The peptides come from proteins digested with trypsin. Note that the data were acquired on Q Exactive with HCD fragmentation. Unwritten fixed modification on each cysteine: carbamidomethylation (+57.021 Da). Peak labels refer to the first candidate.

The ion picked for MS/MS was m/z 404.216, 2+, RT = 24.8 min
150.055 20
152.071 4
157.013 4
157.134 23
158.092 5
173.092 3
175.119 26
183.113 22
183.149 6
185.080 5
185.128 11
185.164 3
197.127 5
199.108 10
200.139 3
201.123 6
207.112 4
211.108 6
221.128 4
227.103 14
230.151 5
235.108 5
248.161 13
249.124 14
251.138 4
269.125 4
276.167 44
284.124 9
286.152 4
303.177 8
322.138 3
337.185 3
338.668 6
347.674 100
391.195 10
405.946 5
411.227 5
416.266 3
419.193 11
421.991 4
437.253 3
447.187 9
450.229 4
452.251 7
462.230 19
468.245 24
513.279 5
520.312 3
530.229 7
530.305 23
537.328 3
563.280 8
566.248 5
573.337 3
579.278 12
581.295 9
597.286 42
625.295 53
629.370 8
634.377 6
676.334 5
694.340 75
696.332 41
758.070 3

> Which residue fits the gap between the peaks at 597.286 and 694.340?
gap=97.054; residue=proline (P); residue mass=97.053

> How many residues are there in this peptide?
Peptide length = 7 residues.

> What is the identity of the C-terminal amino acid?
Residue: lysine (K).

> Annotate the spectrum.
347.674 y6++ | 694.340 y6 | 597.286 y5 | 468.245 y4 | 248.161 y2 | 579.278 y5-H2O | 284.124 internal PEG | 447.187 internal PEGY | 183.149 a2 | 338.668 y6-H2O++ | 411.227 y3 | 676.334 y6-H2O | 230.151 y2-H2O | 322.138 internal GYT

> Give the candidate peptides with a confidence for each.
1. LPEGYTK | high, 99%
Probably mixed in: LAYADTR, charge 2, m/z 405.21; its peaks: 175.119 y1 | 185.128 b2 | 276.167 y2 | 391.195 y3 | 462.230 y4 | 625.295 y5 | 696.332 y6